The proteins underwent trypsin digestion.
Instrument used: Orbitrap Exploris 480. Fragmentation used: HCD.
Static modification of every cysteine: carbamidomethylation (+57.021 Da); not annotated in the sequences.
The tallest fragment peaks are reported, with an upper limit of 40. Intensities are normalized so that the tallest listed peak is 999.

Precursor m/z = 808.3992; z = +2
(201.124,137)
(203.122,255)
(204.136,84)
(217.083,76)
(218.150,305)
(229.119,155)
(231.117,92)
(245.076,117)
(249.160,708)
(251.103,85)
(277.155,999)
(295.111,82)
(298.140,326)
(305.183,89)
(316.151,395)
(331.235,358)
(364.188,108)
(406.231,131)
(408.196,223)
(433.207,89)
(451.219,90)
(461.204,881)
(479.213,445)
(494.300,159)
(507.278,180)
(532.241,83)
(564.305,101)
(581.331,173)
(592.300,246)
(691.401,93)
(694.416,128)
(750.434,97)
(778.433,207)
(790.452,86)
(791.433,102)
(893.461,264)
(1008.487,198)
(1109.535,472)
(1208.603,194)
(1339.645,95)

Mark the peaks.
201.124,internal VT
203.122,internal MV-28
204.136,y2
217.083,internal TD
231.117,internal MV
249.160,a2
277.155,b2
295.111,internal YM
298.140,internal VTD-18
305.183,y3
316.151,internal VTD
406.231,y4
408.196,b3
507.278,y5
778.433,y8
893.461,y9
1008.487,y10
1208.603,y12
1339.645,y13

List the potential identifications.
LYMVTDN(+0.98)GTLTTTGK (confidence 0.99)

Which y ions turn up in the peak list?
y2, y3, y4, y5, y8, y9, y10, y12 and y13.